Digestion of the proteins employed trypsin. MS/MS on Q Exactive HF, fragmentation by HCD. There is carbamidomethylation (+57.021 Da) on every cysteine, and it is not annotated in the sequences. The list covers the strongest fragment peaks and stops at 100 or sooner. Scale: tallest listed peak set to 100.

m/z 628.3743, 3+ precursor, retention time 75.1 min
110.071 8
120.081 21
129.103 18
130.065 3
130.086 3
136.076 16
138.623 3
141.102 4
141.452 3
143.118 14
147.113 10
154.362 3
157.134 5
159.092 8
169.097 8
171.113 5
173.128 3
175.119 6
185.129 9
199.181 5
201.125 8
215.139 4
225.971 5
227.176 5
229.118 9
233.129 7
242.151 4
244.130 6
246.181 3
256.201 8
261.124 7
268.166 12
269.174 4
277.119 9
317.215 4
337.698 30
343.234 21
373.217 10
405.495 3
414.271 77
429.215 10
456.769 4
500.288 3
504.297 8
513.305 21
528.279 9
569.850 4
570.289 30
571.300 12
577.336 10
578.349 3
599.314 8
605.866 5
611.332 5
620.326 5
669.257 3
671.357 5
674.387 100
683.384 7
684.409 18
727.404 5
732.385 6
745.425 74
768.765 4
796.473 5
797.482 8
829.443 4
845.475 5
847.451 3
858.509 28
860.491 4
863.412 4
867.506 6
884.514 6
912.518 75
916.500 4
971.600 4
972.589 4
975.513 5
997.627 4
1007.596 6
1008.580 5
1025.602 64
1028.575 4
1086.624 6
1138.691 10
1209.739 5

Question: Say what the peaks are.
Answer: [(147.11, "y1 +K"), (246.18, "y2 +V"), (317.22, "y3 +A"), (414.27, "y4 +P"), (577.34, "y5 +Y"), (674.39, "y6 +P"), (337.70, "y6^2"), (745.43, "y7 +A"), (373.22, "y7^2"), (858.51, "y8 +I"), (971.60, "y9 +L"), (1086.62, "y10 +D"), (343.23, "b3 +KLT"), (269.17, "b5^2 +PP"), (684.41, "b6 +F"), (912.52, "b8 +LD"), (456.77, "b8^2"), (1025.60, "b9 +L"), (513.31, "b9^2"), (1138.69, "b10 +I"), (569.85, "b10^2"), (1209.74, "b11 +A"), (129.10, "y1-H2O"), (130.09, "y1-NH3"), (1007.60, "b9-H2O"), (1008.58, "b9-NH3"), (504.30, "b9-H2O^2"), (860.49, "b16-NH3^2"), (141.10, "int(AP-CO)"), (143.12, "int(AV-CO)"), (157.13, "int(IA-CO)"), (169.10, "int(AP)"), (171.11, "int(AV)"), (185.13, "int(IA)"), (199.18, "int(LI-CO)"), (201.13, "int(LD-CO)"), (215.14, "int(LT)"), (227.18, "int(LI)"), (229.12, "int(LD)"), (233.13, "int(PY-CO)"), (261.12, "int(PY)"), (268.17, "int(PAV)"), (429.22, "int(APYP)"), (528.28, "int(PYPAV)"), (570.29, "int(PPFLD)"), (120.08, "imm(F)"), (136.08, "imm(Y)")]

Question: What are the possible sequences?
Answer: KLTPPFLDLIAPYPAVK (confidence 99%)

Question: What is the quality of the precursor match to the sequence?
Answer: Since the calculated m/z is 628.3729, the error works out to +2.3 ppm.

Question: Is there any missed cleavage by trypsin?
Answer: The number of missed sites is 1: after K1.

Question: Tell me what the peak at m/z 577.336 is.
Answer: The peak at m/z 577.336 belongs to y5, i.e. the last 5 residues (YPAVK), charge 1+.